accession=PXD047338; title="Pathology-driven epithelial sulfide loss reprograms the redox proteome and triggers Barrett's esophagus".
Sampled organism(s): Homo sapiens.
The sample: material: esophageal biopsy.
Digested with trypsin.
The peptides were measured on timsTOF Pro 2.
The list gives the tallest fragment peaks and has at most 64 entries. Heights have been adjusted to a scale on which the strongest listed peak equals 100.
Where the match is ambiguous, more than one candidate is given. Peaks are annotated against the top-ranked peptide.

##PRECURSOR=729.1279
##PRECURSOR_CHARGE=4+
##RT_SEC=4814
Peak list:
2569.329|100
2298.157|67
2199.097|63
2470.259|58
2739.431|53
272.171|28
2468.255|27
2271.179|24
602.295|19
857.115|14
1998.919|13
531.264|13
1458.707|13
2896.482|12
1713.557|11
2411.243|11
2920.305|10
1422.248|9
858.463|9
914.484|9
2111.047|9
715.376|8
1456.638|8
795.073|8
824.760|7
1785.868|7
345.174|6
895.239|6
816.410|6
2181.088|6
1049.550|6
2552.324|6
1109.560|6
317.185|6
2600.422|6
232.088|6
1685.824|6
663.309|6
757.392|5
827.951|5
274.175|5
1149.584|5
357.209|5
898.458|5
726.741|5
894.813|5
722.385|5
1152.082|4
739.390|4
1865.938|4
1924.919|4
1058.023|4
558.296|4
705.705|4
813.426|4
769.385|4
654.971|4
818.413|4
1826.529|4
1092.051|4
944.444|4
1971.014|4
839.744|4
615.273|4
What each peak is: 272.17: y2 | 602.30: y5 | 715.38: y6 | 816.41: y7 | 722.39: y12++ | 757.39: y20+++ | 795.07: y21+++ | 2470.26: y22 | 2569.33: y23 | 857.12: y23+++ | 894.81: y24+++ | 345.17: b4 | 1049.55: b20++ | 2199.10: b21 | 2739.43: b26 | 2552.32: y23-NH3 | 2181.09: b21-H2O
Sequence: SSGIVSLGVGDRNIDRTELQTITNDPR, probability 90%
Molecular formula: C120H205N39O45; Theoretical neutral mass: 2912.4952 Da; Precursor mass error: -4.3 ppm; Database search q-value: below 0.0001; Protein's organism: Homo sapiens; Order not shown by the fragments: S1-G3, G8-D15, R16-Q20, T23-D25